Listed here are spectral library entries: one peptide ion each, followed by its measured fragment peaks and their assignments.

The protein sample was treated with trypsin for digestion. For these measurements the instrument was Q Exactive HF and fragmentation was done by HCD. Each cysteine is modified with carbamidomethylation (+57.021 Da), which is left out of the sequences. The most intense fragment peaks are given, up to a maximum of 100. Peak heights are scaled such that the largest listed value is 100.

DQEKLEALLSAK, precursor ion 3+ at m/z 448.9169
101.073;5.0% = Q immonium,
102.056;20.5% = E immonium,
102.454;3.7%,
102.934;2.6%,
110.073;13.5%,
115.052;3.6%,
119.051;3.3%,
120.082;31.2%,
127.088;4.2%,
129.067;7.3%,
129.104;100.0% = y1-18,
130.052;5.4%,
130.066;3.7%,
130.088;25.3% = y1-17,
133.062;47.9%,
136.077;42.2%,
141.105;4.0%,
143.120;6.4%,
147.115;47.9% = y1,
155.083;5.6%,
155.119;4.2%,
157.135;9.8%,
159.080;3.9%,
159.094;7.1%,
167.096;3.2%,
171.151;3.9%,
173.131;11.6%,
175.121;12.6%,
181.063;4.7%,
183.114;9.1%,
185.131;8.9%,
185.166;4.2%,
186.126;3.1%,
187.146;5.6%,
189.088;3.5%,
195.115;5.0%,
199.182;8.7%,
200.141;8.6% = y2-18,
201.091;3.5%,
201.125;15.3% = y2-17,
207.115;12.2%,
209.058;3.7%,
209.638;5.8% = y4^2+,
212.044;3.3%,
215.141;7.3%,
218.153;28.3% = y2,
222.126;4.8%,
224.070;3.3%,
225.064;4.1%,
226.085;10.1% = b2-18,
227.045;3.3%,
227.069;13.3% = b2-17,
227.178;4.9%,
235.109;4.4%,
240.137;25.2%,
244.096;17.5% = b2,
254.151;5.2%,
258.147;4.4%,
262.143;4.2%,
266.181;7.6% = y5^2+,
296.200;3.9% = internal-LLS-18,
305.185;56.3% = y3,
314.175;4.0% = internal-LEA,
314.212;4.4% = internal-LLS,
353.221;6.4%,
356.114;4.5% = b3-17,
360.033;3.9%,
361.032;4.5%,
373.141;8.9% = b3,
375.227;5.0%,
385.259;3.3%,
400.262;5.1% = y4-18,
418.271;47.9% = y4,
427.259;4.1% = internal-LEAL,
498.346;8.2%,
517.542;3.8%,
531.357;17.8% = y5,
596.311;3.3% = b5-18,
602.396;16.9% = y6,
614.322;6.0% = b5,
661.388;5.9%,
696.479;4.6%,
713.426;4.8% = y7-18,
731.432;11.0% = y7,
732.419;4.7%,
743.366;5.7% = b6,
798.904;4.2%,
826.508;4.9% = y8-18,
844.515;8.6% = y8,
1043.384;3.5%,
1116.438;3.9%,
1325.616;3.9%
Reliability: high

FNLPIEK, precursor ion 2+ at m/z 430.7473
101.071;1.6%,
102.055;2.0% = E immonium,
103.054;5.2%,
110.072;9.1%,
112.076;1.2%,
113.071;1.9%,
115.086;1.2%,
116.071;1.5%,
119.049;1.2%,
120.081;100.0% = F immonium,
129.103;19.6% = y1-18,
130.065;4.6%,
130.087;9.4% = y1-17,
132.081;1.2%,
136.076;14.8%,
141.065;1.0%,
141.102;1.6%,
143.118;4.8%,
147.113;15.6% = y1,
157.134;1.1%,
158.092;3.8%,
159.091;4.0%,
161.076;1.1%,
169.097;1.2%,
173.128;5.9%,
175.087;1.9%,
175.119;13.4%,
183.149;13.1% = internal-LP-28,
185.165;4.8%,
187.107;1.9%,
196.145;1.2%,
197.128;2.2%,
199.181;3.9%,
200.140;2.2% = internal-NL-28,
201.123;3.5%,
208.953;1.4%,
209.104;3.6%,
211.145;10.6% = internal-LP,
215.139;3.6% = internal-IE-28,
217.098;10.7%,
217.137;1.5%,
218.149;1.4%,
228.134;1.2% = internal-NL,
232.141;1.6%,
234.122;3.7% = a2,
235.109;1.5%,
240.134;4.0%,
243.133;1.7% = internal-IE,
245.092;5.8% = b2-17,
255.065;1.3%,
258.144;13.2% = y2-18,
260.196;1.6%,
262.118;16.2% = b2,
276.155;10.3% = y2,
280.166;1.2%,
280.994;4.7%,
304.176;1.2%,
306.217;1.1%,
308.163;1.6%,
322.186;4.2%,
325.184;1.5% = internal-NLP,
330.180;4.2%,
340.188;6.6% = internal-PIE,
358.197;1.3%,
372.190;1.3%,
387.198;3.8%,
389.238;4.4% = y3,
414.216;1.3%,
418.243;1.4%,
486.294;19.0% = y4,
533.272;1.3%,
588.816;1.2%,
599.376;3.8% = y5,
604.301;2.2%,
646.330;4.1%,
696.390;4.2% = y6-17,
713.415;3.6% = y6,
717.389;4.7%,
830.481;1.8%
Reliability: high

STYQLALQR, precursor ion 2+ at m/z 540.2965
101.071;11.0% = Q immonium,
102.055;6.3%,
103.054;1.5%,
104.053;1.7%,
110.071;11.5%,
113.071;7.1%,
115.087;2.6%,
116.071;18.7%,
119.049;2.0%,
120.081;22.8%,
128.107;4.0%,
129.065;2.2%,
129.102;17.2%,
130.049;1.6%,
130.085;8.5%,
131.117;1.8%,
136.075;100.0% = Y immonium,
141.065;4.3%,
141.101;1.9%,
143.081;11.5%,
143.117;5.6%,
147.044;1.6%,
147.113;9.5%,
157.134;4.2% = internal-LA-28,
158.092;5.3% = y1-17,
159.091;2.2%,
161.091;12.4% = a2,
166.086;9.5%,
169.096;4.5%,
171.076;5.3% = b2-18,
171.113;1.5%,
173.128;11.6%,
175.118;29.1% = y1,
181.096;13.2%,
183.112;6.9%,
185.128;2.0% = internal-LA,
186.087;6.8%,
187.143;1.6%,
189.070;1.8%,
189.086;10.2% = b2,
197.128;2.9%,
200.138;8.2%,
201.122;4.9%,
215.139;1.7%,
218.149;1.9%,
224.101;1.6%,
226.118;1.8%,
228.134;1.9%,
231.097;1.7%,
237.119;9.1%,
242.149;2.5% = internal-QL,
247.107;2.2%,
249.123;2.0%,
249.159;4.7%,
251.149;1.6%,
260.196;2.6%,
281.126;1.6%,
286.151;9.1% = y2-17,
292.128;20.7% = internal-YQ,
298.149;13.4%,
303.145;2.6%,
303.176;9.6% = y2,
306.145;1.6%,
313.186;1.9% = internal-QLA,
334.138;10.0% = b3-18,
340.191;1.7%,
355.717;6.2%,
369.173;1.7%,
416.260;12.7% = y3,
487.298;38.7% = y4,
507.263;2.3%,
559.242;6.7%,
583.362;2.0%,
600.381;58.7% = y5,
620.346;5.9%,
633.310;2.7%,
672.330;5.0%,
704.344;2.7%,
711.413;16.1% = y6-17,
728.439;32.7% = y6,
749.391;6.7%,
792.410;2.0%,
801.395;5.9%,
802.415;2.0%,
819.396;5.5%,
837.443;1.7%,
856.457;1.9%,
878.440;9.8%,
879.432;2.1%,
891.498;27.8% = y7,
904.482;2.2%,
932.470;2.0%,
979.468;5.6%
Reliability: high